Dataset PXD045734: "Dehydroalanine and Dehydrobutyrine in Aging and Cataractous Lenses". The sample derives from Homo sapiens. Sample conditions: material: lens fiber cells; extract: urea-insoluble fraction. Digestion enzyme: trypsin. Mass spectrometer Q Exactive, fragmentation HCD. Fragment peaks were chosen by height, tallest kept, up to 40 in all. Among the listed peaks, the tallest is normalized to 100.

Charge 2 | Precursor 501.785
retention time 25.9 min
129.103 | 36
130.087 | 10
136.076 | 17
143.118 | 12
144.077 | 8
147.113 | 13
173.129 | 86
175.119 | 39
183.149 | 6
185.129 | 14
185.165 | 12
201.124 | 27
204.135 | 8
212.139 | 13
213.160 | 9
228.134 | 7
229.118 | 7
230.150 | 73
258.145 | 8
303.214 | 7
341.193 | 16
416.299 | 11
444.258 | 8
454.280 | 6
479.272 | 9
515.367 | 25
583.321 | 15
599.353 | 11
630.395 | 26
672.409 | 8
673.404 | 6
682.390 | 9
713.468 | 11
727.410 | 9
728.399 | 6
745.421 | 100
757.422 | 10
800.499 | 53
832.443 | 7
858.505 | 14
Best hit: (cam)-SLDDVIKR (prob. 75%)
Precursor neutral mass: 1001.555 Da
Fragment assignments: y1 = 175.119; int(VI-CO) = 185.165; int(LD-CO) = 201.124; int(VI) = 213.160; int(LD) = 229.118; a2 = 230.150; b2 = 258.145; y2 = 303.214; y3 = 416.299; y4 = 515.367; y5 = 630.395; y6-H2O = 727.410; y6-NH3 = 728.399; y6 = 745.421; y7 = 858.505